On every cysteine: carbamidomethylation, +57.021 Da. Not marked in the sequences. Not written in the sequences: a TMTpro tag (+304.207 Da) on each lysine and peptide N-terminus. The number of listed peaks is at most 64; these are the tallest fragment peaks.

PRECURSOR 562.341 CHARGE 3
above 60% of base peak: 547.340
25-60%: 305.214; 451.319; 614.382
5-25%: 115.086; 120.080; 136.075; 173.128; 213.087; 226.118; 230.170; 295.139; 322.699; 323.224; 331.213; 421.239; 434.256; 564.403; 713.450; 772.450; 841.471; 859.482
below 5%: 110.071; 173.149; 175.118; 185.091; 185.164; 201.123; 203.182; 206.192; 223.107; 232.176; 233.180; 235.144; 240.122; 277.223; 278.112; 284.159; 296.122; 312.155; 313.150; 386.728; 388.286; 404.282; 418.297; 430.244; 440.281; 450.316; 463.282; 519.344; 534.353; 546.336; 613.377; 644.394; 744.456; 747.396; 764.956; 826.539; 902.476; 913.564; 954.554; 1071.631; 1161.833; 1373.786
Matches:
  ELPQSIVYK | 99%
Bond coverage: 8 of 8 | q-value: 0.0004 | From protein: EGF-containing fibulin-like extracellular matrix protein 1 (EFEMP1, Q12805) | Observed mass: 1684.001 Da | Order not fixed by the main ion series: none
Fragment ions: 136.08 = imm. Y; 173.13 = int. SI-CO; 201.12 = int. SI; 226.12 = int. PQ; 295.14 = int. PQS-H2O; 305.21 = whole tag; 313.15 = int. PQS; 434.26 = b(1); 451.32 = y(1); 519.34 = a(2); 547.34 = b(2); 614.38 = y(2); 644.39 = b(3); 713.45 = y(3); 744.46 = a(4); 772.45 = b(4); 826.54 = y(4); 841.47 = b(5)-H2O; 859.48 = b(5); 913.56 = y(5); 954.55 = b(6)-H2O; 1071.63 = b(7)

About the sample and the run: Sampled organism(s): Homo sapiens. The enzyme used for digestion was trypsin. Acquired on Orbitrap Exploris 480 with HCD.